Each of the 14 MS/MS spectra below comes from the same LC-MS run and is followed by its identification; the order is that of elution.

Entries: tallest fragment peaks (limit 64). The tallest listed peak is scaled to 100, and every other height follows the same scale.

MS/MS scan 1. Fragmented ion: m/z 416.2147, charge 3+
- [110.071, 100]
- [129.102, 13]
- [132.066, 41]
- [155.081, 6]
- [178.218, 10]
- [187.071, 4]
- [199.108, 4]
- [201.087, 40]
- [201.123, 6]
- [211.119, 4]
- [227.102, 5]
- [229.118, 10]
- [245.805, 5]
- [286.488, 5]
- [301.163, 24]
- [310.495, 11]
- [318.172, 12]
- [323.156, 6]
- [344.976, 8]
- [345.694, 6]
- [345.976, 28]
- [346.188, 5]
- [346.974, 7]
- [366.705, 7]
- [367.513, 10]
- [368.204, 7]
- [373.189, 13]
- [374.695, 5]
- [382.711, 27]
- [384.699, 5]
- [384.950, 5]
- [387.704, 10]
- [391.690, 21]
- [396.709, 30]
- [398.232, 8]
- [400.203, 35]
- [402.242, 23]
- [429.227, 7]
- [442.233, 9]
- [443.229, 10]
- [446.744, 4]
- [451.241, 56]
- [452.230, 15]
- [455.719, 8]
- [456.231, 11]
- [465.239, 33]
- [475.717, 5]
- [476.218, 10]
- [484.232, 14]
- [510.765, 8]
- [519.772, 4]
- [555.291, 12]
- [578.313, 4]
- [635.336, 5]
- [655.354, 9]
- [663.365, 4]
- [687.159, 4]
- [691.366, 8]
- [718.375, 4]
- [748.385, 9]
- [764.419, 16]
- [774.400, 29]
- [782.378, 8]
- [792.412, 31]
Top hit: HPRATQTHVEA
Conf.: 0.90
Precursor error: +0.7 ppm
Annotation: {"110.071": "imm. H", "201.087": "y2-H2O", "318.172": "y3", "346.188": "b6++", "387.704": "b7-H2O++", "396.709": "b7++", "456.231": "b8-H2O++", "465.239": "b8++", "555.291": "y10++", "655.354": "internal PRATQT", "691.366": "b6", "764.419": "a7", "774.400": "b7-H2O", "792.412": "b7"}

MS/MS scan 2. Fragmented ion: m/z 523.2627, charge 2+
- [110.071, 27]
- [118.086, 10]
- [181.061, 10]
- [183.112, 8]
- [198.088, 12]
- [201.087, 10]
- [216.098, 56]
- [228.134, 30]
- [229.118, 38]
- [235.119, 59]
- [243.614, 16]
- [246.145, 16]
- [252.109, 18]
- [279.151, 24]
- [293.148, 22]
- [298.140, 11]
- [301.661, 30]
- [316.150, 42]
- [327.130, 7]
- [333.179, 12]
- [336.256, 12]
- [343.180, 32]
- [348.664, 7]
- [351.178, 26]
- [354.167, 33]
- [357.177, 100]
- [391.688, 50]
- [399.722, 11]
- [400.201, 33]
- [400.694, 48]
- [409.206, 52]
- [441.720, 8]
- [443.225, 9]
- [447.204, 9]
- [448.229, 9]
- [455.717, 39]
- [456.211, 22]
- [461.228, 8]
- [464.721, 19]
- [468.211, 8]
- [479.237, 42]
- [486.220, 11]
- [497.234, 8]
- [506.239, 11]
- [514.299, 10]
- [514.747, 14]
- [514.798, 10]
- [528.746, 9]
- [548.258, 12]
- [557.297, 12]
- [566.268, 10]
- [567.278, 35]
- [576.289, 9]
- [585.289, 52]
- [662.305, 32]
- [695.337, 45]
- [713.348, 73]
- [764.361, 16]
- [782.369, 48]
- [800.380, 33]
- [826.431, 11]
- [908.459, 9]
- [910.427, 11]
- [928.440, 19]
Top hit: HPHNVQSQV
Conf.: 0.99
Precursor error: +0.7 ppm
Annotation: {"110.071": "imm. H", "118.086": "y1", "198.088": "internal QS-H2O", "216.098": "internal QS", "228.134": "y2-H2O", "229.118": "y2-NH3", "235.119": "b2", "243.614": "b4++", "246.145": "y2", "252.109": "internal HN", "293.148": "b5++", "316.150": "y3-NH3", "333.179": "y3", "348.664": "b6-NH3++", "351.178": "internal HNV", "354.167": "b3-H2O", "357.177": "b6++", "391.688": "b7-H2O++", "400.694": "b7++", "443.225": "y4-H2O", "448.229": "internal PHNV", "455.717": "b8-H2O++", "456.211": "b8-NH3++", "464.721": "b8++", "468.211": "b4-H2O", "479.237": "internal HNVQ", "486.220": "b4", "514.747": "p-NH3++", "557.297": "a5", "567.278": "b5-H2O", "576.289": "internal PHNVQ", "585.289": "b5", "695.337": "b6-H2O", "713.348": "b6", "782.369": "b7-H2O", "800.380": "b7", "908.459": "y8", "910.427": "b8-H2O", "928.440": "b8"}

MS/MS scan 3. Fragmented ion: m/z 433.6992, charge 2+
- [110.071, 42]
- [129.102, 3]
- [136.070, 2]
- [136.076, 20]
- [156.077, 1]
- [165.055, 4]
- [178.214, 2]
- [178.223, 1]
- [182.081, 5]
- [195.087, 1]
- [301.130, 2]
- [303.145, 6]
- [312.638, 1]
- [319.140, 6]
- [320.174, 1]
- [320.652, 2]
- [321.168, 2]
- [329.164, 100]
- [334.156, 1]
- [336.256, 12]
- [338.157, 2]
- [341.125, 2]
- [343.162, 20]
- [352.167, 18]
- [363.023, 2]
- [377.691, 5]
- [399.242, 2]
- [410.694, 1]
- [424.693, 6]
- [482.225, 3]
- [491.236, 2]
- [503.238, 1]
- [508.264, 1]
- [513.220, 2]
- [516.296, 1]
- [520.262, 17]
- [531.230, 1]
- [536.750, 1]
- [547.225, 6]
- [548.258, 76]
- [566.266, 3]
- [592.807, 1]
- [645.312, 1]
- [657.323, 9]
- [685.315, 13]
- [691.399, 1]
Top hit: RYGGGGHY
Conf.: 0.98
Precursor error: +0.9 ppm
Annotation: {"110.071": "imm. H", "136.076": "imm. Y", "182.081": "y1", "195.087": "internal GH", "301.130": "y2-H2O", "303.145": "b2-NH3", "319.140": "y2", "320.174": "b2", "334.156": "b7-H2O++", "343.162": "b7++", "424.693": "p-H2O++", "491.236": "b5", "520.262": "a6", "531.230": "b6-NH3", "547.225": "y6", "548.258": "b6", "657.323": "a7", "685.315": "b7"}

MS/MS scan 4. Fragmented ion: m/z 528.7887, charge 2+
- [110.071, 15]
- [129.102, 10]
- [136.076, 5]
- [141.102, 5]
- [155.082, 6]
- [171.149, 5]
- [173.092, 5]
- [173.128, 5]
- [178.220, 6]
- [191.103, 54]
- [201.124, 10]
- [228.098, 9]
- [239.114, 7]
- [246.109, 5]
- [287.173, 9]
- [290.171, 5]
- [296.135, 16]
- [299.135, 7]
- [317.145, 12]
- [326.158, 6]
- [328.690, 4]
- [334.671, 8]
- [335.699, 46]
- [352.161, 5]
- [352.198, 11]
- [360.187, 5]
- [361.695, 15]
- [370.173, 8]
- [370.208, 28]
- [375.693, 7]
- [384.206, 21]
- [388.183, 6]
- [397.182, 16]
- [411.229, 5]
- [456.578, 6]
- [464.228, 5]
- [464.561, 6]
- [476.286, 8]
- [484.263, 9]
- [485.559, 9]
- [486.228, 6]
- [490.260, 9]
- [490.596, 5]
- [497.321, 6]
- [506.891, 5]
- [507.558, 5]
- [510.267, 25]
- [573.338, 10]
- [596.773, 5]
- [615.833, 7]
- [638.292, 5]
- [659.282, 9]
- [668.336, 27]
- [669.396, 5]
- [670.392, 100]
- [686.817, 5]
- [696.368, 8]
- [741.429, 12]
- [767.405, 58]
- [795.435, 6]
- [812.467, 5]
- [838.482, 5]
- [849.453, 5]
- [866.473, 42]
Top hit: APKDQQVVTA
Conf.: 0.90
Precursor error: +1.6 ppm
Annotation: {"141.102": "a2", "173.092": "y2-H2O", "191.103": "y2", "290.171": "y3", "326.158": "b6-NH3++", "334.671": "b6++", "375.693": "b7-NH3++", "384.206": "b7++", "484.263": "b9++", "668.336": "b6", "696.368": "internal PKDQQV", "767.405": "b7", "838.482": "a8", "849.453": "b8-NH3", "866.473": "b8"}

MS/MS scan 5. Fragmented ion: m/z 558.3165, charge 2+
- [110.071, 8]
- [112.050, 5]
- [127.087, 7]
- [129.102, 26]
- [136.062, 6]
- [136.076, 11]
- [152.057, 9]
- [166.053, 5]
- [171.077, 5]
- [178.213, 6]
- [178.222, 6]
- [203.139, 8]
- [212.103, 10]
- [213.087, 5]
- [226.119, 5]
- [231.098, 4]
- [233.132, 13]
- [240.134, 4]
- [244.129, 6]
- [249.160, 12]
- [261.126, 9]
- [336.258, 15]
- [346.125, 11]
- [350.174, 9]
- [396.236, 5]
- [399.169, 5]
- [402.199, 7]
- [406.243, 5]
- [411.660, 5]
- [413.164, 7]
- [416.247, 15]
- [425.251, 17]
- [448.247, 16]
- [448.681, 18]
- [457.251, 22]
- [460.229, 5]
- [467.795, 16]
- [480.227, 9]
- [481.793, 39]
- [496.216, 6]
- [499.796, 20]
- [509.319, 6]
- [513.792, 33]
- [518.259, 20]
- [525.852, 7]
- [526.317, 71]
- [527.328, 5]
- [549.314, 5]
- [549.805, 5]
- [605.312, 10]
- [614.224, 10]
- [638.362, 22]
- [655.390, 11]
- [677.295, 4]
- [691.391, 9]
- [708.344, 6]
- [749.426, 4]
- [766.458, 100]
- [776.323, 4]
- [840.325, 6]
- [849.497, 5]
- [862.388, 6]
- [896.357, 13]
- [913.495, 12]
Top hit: RPAALEKM[Oxidation]IA
Conf.: 0.99
Precursor error: +1.4 ppm
Annotation: {"203.139": "y2", "240.134": "internal PAA", "350.174": "y3", "396.236": "b4", "448.247": "b8-H2O++", "457.251": "b8++", "509.319": "b5", "513.792": "b9++", "526.317": "p-CH4SO++", "549.314": "p-H2O++", "549.805": "p-NH3++", "638.362": "b6", "749.426": "b7-NH3", "766.458": "b7", "849.497": "b8-CH4SO", "913.495": "b8"}

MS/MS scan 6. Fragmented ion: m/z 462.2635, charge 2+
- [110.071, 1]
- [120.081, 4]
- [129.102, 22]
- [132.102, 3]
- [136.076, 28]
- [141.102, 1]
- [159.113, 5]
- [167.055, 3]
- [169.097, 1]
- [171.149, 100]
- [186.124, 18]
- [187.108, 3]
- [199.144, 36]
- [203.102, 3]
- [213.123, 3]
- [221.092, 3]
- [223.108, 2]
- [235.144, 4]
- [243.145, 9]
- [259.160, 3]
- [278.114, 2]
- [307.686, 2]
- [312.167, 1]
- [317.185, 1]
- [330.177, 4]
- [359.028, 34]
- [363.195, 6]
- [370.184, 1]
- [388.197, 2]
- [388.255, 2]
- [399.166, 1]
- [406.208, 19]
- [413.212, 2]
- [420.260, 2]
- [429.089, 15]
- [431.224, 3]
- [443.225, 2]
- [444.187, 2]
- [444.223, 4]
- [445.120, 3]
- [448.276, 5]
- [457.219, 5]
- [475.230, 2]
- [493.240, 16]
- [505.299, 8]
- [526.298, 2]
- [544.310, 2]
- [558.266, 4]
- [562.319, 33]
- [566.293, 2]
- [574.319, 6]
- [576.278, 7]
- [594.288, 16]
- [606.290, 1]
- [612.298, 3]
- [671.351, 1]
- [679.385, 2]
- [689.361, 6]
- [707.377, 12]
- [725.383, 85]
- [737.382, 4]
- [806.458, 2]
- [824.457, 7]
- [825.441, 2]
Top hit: VVYGGKSTI
Conf.: 0.99
Precursor error: +0.1 ppm
Annotation: {"132.102": "y1", "136.076": "imm. Y", "171.149": "a2", "186.124": "internal GK", "199.144": "b2", "221.092": "internal YG", "243.145": "internal GGK", "278.114": "internal YGG", "330.177": "internal GGKS", "363.195": "y7++", "406.208": "internal YGGK", "448.276": "y4", "505.299": "y5", "544.310": "y6-H2O", "562.319": "y6", "707.377": "y7-H2O", "725.383": "y7", "824.457": "y8"}

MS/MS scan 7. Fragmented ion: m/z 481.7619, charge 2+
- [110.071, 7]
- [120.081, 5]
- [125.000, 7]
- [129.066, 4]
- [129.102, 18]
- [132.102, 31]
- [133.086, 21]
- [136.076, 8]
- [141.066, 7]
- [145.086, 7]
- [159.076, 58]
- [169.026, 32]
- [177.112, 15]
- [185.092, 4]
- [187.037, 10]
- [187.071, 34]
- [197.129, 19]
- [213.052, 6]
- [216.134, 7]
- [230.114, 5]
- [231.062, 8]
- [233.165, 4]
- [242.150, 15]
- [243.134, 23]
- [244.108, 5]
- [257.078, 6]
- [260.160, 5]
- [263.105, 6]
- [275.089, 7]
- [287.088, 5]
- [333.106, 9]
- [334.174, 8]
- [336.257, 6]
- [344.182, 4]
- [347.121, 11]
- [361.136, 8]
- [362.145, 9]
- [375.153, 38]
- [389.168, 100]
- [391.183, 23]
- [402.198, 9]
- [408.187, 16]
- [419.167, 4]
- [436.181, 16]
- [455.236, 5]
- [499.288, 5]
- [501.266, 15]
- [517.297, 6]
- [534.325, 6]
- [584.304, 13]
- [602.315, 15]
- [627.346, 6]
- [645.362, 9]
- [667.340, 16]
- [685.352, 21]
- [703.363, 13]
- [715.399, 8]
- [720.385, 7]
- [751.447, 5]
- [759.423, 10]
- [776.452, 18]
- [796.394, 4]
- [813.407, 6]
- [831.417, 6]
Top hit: DASKVTTQI
Conf.: 0.99
Precursor error: +1.3 ppm
Annotation: {"132.102": "y1", "159.076": "a2", "187.071": "b2", "242.150": "y2-H2O", "243.134": "y2-NH3", "260.160": "y2", "344.182": "y3-NH3", "402.198": "b4", "501.266": "b5", "584.304": "b6-H2O", "602.315": "b6", "685.352": "b7-H2O", "703.363": "b7", "759.423": "y7-NH3", "776.452": "y7", "813.407": "b8-H2O", "831.417": "b8"}

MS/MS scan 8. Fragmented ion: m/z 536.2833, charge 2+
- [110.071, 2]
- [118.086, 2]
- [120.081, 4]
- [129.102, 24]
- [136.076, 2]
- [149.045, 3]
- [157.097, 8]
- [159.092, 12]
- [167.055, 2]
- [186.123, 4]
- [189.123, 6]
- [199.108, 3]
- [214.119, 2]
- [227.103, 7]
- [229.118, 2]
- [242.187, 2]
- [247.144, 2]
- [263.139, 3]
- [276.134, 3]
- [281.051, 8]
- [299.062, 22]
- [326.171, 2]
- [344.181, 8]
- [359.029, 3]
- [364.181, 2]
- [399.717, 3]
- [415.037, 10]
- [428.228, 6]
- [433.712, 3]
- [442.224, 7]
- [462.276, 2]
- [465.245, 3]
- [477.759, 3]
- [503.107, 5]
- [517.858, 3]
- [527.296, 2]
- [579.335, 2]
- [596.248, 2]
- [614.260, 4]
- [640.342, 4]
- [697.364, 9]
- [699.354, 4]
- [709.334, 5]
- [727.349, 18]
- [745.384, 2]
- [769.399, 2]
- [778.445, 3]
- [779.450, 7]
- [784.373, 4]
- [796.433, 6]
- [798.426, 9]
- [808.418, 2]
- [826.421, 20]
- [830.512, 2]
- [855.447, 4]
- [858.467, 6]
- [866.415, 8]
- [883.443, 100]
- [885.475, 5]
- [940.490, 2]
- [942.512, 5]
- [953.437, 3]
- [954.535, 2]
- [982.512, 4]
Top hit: WPRESAVGVA
Conf.: 0.99
Precursor error: +1.1 ppm
Annotation: {"129.102": "internal VG-CO", "157.097": "internal VG", "159.092": "imm. W", "189.123": "y2", "364.181": "b6++", "433.712": "b8-NH3++", "442.224": "b8++", "640.342": "internal PRESAV", "699.354": "a6", "727.349": "b6", "798.426": "a7", "808.418": "b7-H2O", "826.421": "b7", "855.447": "a8", "866.415": "b8-NH3", "883.443": "b8", "885.475": "y9", "982.512": "b9"}

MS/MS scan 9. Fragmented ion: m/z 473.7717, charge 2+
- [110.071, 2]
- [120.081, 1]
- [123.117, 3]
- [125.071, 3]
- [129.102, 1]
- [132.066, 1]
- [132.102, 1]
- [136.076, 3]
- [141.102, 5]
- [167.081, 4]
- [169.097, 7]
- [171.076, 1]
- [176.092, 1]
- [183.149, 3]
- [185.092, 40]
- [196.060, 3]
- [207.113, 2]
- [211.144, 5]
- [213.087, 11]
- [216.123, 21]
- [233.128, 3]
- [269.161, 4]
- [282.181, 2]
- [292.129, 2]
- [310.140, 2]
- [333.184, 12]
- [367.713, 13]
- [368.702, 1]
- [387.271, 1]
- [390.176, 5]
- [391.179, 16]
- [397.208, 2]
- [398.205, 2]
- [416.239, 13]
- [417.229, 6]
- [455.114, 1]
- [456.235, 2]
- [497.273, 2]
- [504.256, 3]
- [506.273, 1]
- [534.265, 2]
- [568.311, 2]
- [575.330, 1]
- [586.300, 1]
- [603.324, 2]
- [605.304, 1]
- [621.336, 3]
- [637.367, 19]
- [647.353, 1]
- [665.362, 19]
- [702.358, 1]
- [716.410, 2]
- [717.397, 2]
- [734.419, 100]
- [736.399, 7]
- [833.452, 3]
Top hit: LPAPAVEHI
Conf.: 0.99
Precursor error: +0.5 ppm
Annotation: {"110.071": "imm. H", "132.102": "y1", "183.149": "a2", "211.144": "b2", "269.161": "y2", "282.181": "b3", "333.184": "y6++", "368.702": "y7++", "398.205": "y3", "417.229": "y8++", "497.273": "y4", "568.311": "y5", "647.353": "y6-H2O", "665.362": "y6", "736.399": "y7", "833.452": "y8"}
Probably mixed in: DPPYSRVI, 2+, precursor 473.75. Ions: b2 213.087, b3 310.140, y3 387.271, y5 637.367, y6 734.419

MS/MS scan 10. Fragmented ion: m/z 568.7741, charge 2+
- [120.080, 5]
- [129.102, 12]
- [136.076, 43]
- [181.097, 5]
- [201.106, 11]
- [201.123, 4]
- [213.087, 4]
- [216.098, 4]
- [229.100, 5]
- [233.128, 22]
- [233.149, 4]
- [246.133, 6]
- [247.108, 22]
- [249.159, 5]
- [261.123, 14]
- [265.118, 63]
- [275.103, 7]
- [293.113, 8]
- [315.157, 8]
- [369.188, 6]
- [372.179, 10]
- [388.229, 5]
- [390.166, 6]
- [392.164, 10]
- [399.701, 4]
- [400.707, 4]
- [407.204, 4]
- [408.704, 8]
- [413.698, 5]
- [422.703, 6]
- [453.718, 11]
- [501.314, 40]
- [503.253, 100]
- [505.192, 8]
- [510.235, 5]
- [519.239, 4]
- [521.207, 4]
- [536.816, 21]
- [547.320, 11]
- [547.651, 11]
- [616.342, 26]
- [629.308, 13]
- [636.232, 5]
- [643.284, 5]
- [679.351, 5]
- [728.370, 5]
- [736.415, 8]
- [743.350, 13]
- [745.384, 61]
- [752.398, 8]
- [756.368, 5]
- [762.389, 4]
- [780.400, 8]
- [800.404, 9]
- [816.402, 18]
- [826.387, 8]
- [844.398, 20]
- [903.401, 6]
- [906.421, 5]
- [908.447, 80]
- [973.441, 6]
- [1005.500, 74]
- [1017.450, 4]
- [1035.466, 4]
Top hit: MPYEDIRNV
Conf.: 0.99
Precursor error: +0.4 ppm
Annotation: {"136.076": "imm. Y", "201.106": "a2", "229.100": "b2", "233.128": "internal PY-CO", "261.123": "internal PY", "265.118": "internal YE-CO", "275.103": "internal YE-H2O", "293.113": "internal YE", "388.229": "y3", "390.166": "internal PYE", "392.164": "b3", "501.314": "y4", "503.253": "y8++", "505.192": "internal PYED", "510.235": "b8++", "521.207": "b4", "616.342": "y5", "636.232": "b5", "745.384": "y6", "908.447": "y7", "1005.500": "y8"}

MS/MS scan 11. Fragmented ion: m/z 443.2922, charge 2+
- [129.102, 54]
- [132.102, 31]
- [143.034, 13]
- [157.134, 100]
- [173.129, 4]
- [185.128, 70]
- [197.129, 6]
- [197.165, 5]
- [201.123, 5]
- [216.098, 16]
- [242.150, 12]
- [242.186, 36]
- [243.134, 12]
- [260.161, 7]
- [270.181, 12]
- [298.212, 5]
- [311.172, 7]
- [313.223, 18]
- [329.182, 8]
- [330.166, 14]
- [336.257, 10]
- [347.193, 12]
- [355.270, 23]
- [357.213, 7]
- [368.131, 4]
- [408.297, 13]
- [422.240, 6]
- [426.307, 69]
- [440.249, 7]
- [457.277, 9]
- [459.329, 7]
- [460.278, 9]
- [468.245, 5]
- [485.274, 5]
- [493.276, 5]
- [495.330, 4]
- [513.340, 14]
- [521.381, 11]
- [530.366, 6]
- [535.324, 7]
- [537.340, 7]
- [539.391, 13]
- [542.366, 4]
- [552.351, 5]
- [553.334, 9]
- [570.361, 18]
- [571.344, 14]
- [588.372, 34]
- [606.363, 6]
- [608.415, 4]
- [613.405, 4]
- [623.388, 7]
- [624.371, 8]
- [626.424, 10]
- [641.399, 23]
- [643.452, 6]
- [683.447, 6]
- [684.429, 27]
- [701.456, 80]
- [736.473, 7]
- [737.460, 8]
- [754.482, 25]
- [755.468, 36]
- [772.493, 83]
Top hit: IALKISQI
Conf.: 0.98
Precursor error: +0.4 ppm
Annotation: {"132.102": "y1", "157.134": "a2", "173.129": "internal IS-CO", "185.128": "b2", "201.123": "internal IS", "216.098": "internal SQ", "242.150": "y2-H2O", "242.186": "internal LK", "243.134": "y2-NH3", "260.161": "y2", "298.212": "b3", "313.223": "internal ALK", "329.182": "y3-H2O", "330.166": "y3-NH3", "347.193": "y3", "355.270": "internal LKI", "408.297": "b4-H2O", "426.307": "b4", "457.277": "internal KISQ", "460.278": "y4", "521.381": "b5-H2O", "539.391": "b5", "570.361": "y5-H2O", "571.344": "y5-NH3", "588.372": "y5", "608.415": "b6-H2O", "626.424": "b6", "683.447": "y6-H2O", "684.429": "y6-NH3", "701.456": "y6", "736.473": "b7-H2O", "737.460": "b7-NH3", "754.482": "b7", "755.468": "y7-NH3", "772.493": "y7"}

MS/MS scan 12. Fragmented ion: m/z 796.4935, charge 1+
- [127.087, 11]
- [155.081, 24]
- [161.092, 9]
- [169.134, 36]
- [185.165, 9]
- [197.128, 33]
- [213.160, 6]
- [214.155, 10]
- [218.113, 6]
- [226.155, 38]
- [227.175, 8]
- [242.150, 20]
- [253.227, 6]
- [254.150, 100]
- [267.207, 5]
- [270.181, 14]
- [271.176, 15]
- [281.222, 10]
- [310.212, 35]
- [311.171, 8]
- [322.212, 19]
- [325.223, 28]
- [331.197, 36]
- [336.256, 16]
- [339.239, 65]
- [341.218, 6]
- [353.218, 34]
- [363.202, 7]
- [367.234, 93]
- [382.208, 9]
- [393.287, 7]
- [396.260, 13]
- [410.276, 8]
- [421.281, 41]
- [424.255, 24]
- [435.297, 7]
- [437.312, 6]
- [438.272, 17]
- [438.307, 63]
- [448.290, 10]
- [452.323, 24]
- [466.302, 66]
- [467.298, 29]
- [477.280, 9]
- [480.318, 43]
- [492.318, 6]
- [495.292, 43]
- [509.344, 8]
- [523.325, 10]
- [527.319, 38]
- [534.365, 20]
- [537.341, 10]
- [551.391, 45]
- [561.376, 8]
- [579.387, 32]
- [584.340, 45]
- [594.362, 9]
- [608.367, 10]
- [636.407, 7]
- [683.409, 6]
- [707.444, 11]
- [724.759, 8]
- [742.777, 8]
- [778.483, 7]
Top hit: LVGPVLGAA
Conf.: 0.99
Precursor error: +1.0 ppm
Annotation: {"161.092": "y2", "185.165": "a2", "213.160": "b2", "218.113": "y3", "242.150": "internal LGA", "254.150": "internal VGP", "270.181": "b3", "310.212": "internal PVL", "331.197": "y4", "339.239": "a4", "341.218": "internal VLGA", "353.218": "internal VGPV", "367.234": "b4", "438.272": "internal PVLGA", "438.307": "a5", "448.290": "b5-H2O", "466.302": "b5", "527.319": "y6", "551.391": "a6", "561.376": "b6-H2O", "579.387": "b6", "584.340": "y7", "636.407": "b7", "683.409": "y8", "707.444": "b8", "778.483": "p-H2O"}

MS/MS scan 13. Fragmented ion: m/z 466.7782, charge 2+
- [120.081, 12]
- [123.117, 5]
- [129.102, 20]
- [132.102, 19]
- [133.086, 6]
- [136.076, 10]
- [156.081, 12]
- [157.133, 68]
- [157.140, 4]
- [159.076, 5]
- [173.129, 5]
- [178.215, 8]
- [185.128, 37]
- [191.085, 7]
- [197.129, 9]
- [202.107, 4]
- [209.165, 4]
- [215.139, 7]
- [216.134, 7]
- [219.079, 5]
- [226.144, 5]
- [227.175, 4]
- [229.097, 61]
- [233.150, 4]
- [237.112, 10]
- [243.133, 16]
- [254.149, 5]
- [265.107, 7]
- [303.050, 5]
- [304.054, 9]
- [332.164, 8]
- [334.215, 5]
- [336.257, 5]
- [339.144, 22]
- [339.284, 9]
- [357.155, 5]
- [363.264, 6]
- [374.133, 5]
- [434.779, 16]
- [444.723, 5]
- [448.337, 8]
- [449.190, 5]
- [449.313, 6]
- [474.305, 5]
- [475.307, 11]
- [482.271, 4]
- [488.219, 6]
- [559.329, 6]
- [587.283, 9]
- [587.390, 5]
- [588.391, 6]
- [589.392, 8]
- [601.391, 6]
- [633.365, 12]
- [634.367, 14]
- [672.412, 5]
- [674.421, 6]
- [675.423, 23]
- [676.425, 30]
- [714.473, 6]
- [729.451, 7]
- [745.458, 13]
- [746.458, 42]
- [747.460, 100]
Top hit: M[Oxidation]AIKVLEI
Conf.: 0.90
Precursor error: +0.6 ppm
Annotation: {"132.102": "y1", "191.085": "a2", "219.079": "b2", "243.133": "y2-H2O", "332.164": "b3", "434.779": "p-CH4SO++", "559.329": "b5", "601.391": "y5", "672.412": "b6", "714.473": "y6"}
Probably mixed in: ALASLIRSV, 2+, precursor 465.29. Ions: b2 185.128, y4 474.305, y5 587.390, y6 674.421, y7 745.458

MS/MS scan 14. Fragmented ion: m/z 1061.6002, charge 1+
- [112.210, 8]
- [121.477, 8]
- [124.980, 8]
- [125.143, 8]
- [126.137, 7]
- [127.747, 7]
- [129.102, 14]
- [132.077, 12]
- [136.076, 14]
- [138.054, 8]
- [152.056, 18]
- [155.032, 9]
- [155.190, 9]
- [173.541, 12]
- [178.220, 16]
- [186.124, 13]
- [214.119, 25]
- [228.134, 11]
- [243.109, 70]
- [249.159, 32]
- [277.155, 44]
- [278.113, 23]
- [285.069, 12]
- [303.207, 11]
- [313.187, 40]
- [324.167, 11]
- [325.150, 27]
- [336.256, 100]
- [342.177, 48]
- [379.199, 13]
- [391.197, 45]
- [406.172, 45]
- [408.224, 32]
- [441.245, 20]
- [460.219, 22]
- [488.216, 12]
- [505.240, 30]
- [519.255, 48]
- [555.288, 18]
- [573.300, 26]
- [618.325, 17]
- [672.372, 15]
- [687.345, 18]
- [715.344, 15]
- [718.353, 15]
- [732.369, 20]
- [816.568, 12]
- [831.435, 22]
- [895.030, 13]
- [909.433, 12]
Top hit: IYNQVNVVL
Conf.: 0.98
Precursor error: +1.2 ppm
Annotation: {"136.076": "imm. Y", "249.159": "a2", "277.155": "b2", "313.187": "internal VNV", "342.177": "internal NQV", "391.197": "b3", "406.172": "internal YNQ", "441.245": "internal QVNV", "505.240": "internal YNQV", "519.255": "b4", "618.325": "b5", "715.344": "b6-NH3", "732.369": "b6", "831.435": "b7"}

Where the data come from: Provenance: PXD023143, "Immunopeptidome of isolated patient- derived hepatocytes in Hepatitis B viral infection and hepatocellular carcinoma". This sample is of Homo sapiens origin. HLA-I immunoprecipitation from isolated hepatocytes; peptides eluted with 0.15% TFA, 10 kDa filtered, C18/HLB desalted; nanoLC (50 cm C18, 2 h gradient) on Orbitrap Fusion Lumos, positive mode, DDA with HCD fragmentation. The sample: extract: HLA-I bound peptides (immunoprecipitation). Enzyme field: none; sample not digested. Spectra were acquired by HCD fragmentation; the instrument was Orbitrap Fusion Lumos.